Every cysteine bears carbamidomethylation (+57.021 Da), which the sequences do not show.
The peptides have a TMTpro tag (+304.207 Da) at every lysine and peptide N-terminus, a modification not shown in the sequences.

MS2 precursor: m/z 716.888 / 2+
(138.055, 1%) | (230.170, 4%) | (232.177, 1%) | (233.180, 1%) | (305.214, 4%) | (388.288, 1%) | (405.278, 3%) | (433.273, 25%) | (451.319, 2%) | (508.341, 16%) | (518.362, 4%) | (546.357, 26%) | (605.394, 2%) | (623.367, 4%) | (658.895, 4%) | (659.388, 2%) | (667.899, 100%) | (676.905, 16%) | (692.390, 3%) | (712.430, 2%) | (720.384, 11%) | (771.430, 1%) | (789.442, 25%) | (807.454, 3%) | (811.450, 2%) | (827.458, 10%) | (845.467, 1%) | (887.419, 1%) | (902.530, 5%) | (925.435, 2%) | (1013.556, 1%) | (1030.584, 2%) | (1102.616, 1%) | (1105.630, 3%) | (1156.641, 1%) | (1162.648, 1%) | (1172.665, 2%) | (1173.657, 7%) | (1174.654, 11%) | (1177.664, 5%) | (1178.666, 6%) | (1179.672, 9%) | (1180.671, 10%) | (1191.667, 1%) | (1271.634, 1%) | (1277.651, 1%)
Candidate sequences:
1) QLPS(+79.97)DGK | 0.99
Mods: phosphorylation on S4
Molecular formula: C47[13C]14H104N11[15N]4O21P
Share of listed intensity explained: 67%
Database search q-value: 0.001
From protein: ATP-binding cassette sub-family C member 4 (ABCC4, O15439)
Neutral mass: 1431.761 Da
Interpreted peaks: 305.214 tag ion, 405.278 a1, 433.273 b1, 451.319 y1, 508.341 y2, 518.362 a2, 546.357 b2, 623.367 y3, 667.899 precursor-H3PO4^2, 692.390 y4-H3PO4, 712.430 b4-H3PO4, 789.442 y5-H3PO4, 827.458 b5-H3PO4, 887.419 y5, 902.530 y6-H3PO4, 925.435 b5

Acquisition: Material from Homo sapiens was analysed. Conditions of this sample: run type: fraction series; extract: Fe-NTA phosphopeptide enrichment; fraction: 10. The enzyme used for digestion was trypsin. Fragmentation was carried out by HCD, with Orbitrap Ascend as the instrument.